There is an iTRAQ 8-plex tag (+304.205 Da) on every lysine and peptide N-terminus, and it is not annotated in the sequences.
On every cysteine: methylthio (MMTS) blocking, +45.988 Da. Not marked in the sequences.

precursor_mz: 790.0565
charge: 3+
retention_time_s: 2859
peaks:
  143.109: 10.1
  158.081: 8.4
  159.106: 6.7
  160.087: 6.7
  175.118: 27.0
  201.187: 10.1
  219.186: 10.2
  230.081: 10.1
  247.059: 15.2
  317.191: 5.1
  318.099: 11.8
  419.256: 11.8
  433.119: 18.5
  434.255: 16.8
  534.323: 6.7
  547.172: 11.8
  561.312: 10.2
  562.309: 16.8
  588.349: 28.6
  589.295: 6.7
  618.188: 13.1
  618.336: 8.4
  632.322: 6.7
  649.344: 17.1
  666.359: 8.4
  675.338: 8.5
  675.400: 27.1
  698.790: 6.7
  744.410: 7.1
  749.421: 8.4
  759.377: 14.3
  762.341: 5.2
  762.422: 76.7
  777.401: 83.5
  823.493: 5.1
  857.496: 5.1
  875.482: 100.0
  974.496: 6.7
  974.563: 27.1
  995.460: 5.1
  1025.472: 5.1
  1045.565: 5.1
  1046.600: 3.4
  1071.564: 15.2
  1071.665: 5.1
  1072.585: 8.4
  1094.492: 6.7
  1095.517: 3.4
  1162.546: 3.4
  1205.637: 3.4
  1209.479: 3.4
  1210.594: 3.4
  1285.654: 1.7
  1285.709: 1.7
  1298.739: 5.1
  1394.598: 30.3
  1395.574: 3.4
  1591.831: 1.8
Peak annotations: y1+ (175.118); y3+ (317.191); y6+ (588.349); y8+ (762.422); y9+ (875.482); y10+ (974.563); b1+ (434.255); b2+ (562.309); b3+ (649.344); b4+ (777.401); b7+ (1094.492); b10+ (1394.598); y8-H2O+ (744.410); y9-H2O+ (857.496); b3-NH3+ (632.322); a2+ (534.323); int. PC (247.059); int. PCAD (433.119)
Match: EQSQPCADNAVLSSGLTAAR
Certainty: confident
Mods: only the fixed ones | Chemical formula: C89[13C]7H162N29[15N]O35S2 | Mass error: +0.5 ppm | Intensity explained: 62% | Bonds covered: 11 of 19 | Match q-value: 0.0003 | Species: Homo sapiens | Observed mass: 2367.148 Da

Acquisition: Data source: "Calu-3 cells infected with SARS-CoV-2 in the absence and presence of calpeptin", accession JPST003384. Origin (species): Homo sapiens. Recorded for this sample: strain: Calu-3; material: cells. enzyme=trypsin. For these measurements the instrument was TripleTOF 5600.